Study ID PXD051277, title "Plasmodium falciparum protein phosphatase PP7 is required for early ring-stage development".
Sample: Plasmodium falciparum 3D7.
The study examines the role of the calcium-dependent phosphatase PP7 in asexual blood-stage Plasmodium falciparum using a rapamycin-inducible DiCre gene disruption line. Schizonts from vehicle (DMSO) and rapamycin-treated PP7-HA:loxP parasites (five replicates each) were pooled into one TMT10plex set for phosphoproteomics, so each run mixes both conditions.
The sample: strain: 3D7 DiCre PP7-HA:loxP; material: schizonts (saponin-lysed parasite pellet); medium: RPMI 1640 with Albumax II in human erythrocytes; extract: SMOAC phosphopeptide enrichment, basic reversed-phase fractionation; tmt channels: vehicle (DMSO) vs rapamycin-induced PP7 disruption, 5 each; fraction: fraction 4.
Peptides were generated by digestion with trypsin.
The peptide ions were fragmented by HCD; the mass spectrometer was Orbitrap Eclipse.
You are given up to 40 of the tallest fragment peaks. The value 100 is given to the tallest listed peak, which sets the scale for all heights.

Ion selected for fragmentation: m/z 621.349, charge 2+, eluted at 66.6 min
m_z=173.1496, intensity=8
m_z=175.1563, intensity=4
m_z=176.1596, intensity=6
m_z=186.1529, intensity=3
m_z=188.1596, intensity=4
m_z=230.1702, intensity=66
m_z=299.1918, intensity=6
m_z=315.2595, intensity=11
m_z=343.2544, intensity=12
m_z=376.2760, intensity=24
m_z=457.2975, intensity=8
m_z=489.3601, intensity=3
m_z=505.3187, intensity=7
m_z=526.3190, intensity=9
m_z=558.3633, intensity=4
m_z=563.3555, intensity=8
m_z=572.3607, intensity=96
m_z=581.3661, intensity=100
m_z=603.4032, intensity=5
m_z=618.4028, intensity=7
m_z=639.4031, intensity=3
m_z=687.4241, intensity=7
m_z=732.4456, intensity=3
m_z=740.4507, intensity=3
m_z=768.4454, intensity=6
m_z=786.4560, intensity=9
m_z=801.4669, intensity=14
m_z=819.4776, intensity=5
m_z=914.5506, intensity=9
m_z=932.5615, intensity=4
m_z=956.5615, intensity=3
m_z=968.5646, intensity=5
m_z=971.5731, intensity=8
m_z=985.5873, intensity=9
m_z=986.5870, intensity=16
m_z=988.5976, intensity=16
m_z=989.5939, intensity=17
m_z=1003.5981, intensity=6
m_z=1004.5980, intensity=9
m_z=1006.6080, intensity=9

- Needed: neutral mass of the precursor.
  Result 1240.683 Da; calc: (m/z − 1.00728) × 2.

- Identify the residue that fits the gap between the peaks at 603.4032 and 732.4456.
  The interval measures 129.0424 and matches glutamate (E), residue mass 129.0426.

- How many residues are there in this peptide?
  Its length is 7 residues.

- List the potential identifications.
  (tmt)-S(ph)IEAGVK(tmt)
Estimated probability: 95%

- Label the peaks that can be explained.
  - 230.1702: tag ion
- 376.2760: y1
- 572.3607: precursor-H3PO4²⁺
- 603.4032: y4
- 732.4456: y5
- 768.4454: b6-H3PO4